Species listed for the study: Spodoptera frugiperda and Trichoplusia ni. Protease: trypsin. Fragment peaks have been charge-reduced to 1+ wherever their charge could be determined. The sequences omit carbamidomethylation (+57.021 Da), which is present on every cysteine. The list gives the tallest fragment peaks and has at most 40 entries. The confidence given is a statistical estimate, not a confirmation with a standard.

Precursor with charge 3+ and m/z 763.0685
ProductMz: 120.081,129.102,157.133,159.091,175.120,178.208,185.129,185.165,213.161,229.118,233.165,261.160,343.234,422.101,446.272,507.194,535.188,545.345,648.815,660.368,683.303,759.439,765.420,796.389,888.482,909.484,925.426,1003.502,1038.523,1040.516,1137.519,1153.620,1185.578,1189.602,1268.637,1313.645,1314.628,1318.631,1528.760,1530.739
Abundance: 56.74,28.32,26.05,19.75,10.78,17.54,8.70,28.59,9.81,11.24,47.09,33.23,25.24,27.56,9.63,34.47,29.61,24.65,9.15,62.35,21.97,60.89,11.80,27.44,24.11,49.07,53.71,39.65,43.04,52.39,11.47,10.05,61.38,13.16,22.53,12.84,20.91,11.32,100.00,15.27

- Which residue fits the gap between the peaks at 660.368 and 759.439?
  The residue matching the gap of 99.071 is valine (V), residue mass 99.068.

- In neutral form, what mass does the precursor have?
  2286.184 Da, calculated as (m/z − 1.00728) × 3.

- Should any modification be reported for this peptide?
  No, nothing to report.

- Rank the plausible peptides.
  IFEAAKVPIEWDEVDVTAVR, very high

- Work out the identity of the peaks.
  1528.760 -> b13, 660.368 -> b6, 759.439 -> b7, 120.081 -> immonium F, 233.165 -> a2, 1003.502 -> y9, 261.160 -> b2, 545.345 -> y5, 888.482 -> y8, 159.091 -> immonium W, 1189.602 -> y10, 1318.631 -> y11, 229.118 -> int(EV), 175.120 -> y1, 446.272 -> y4

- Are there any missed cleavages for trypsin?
  1 missed, following K6.

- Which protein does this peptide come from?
  Isocitrate dehydrogenase [NAD] subunit, mitochondrial (SFRICE_015578, A0A2H1W2T3, Spodoptera frugiperda), residues 86 to 105 (other genes whose proteins hold it: 2).